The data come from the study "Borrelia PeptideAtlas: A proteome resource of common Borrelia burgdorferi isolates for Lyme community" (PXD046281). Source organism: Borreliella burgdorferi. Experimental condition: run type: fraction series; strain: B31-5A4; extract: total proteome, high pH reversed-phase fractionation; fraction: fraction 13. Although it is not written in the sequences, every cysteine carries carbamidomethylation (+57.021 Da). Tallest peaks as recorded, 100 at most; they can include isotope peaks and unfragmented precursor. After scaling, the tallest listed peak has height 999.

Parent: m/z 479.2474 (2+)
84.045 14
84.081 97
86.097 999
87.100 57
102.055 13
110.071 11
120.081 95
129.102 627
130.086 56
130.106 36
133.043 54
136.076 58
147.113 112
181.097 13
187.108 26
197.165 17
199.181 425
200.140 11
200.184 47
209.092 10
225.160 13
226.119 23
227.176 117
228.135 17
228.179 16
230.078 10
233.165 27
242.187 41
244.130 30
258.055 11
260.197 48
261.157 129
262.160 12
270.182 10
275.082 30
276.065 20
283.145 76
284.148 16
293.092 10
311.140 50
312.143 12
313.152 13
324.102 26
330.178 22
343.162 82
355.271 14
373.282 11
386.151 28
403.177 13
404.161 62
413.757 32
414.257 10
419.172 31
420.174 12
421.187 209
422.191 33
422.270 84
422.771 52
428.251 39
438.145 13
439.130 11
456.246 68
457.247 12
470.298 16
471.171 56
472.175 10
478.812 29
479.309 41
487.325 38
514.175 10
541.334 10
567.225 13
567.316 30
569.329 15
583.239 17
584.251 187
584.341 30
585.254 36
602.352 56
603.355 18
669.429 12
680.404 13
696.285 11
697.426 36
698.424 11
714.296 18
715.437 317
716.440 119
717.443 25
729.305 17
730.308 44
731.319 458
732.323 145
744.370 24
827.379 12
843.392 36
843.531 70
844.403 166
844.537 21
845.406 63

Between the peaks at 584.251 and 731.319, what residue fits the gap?
They sit 147.068 apart, and that matches phenylalanine (F) (residue mass 147.068).

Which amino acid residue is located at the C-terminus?
Lysine, K.

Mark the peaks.
84.08,immonium K-NH3
86.10,immonium L/I
87.10,immonium L/I M+1
120.08,immonium F
129.10,y1-H2O+
130.09,y1-NH3+
130.11,y1-H2O+ M+1
133.04,immonium C(cam)
136.08,immonium Y
147.11,y1+
199.18,a2+
200.18,a2+ M+1
227.18,b2+
228.18,b2+ M+1
244.13,y2-NH3+
261.16,y2+
262.16,y2+ M+1
275.08,internal CN
283.15,internal FY-CO
284.15,internal FY-CO M+1
311.14,internal FY
312.14,internal FY M+1
324.10,internal YC
403.18,y3-H2O+
404.16,y3-NH3+
421.19,y3+
422.19,y3+ M+1
438.15,internal YCN
471.17,internal FYC
472.18,internal FYC M+1
567.23,y4-NH3+
584.25,y4+
585.25,y4+ M+1
714.30,y5-NH3+
731.32,y5+
732.32,y5+ M+1
827.38,y6-NH3+
844.40,y6+
845.41,y6+ M+1

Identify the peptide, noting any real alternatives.
1. ILFYCNK: 99%

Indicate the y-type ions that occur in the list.
y1, y2, y3, y4, y5 and y6.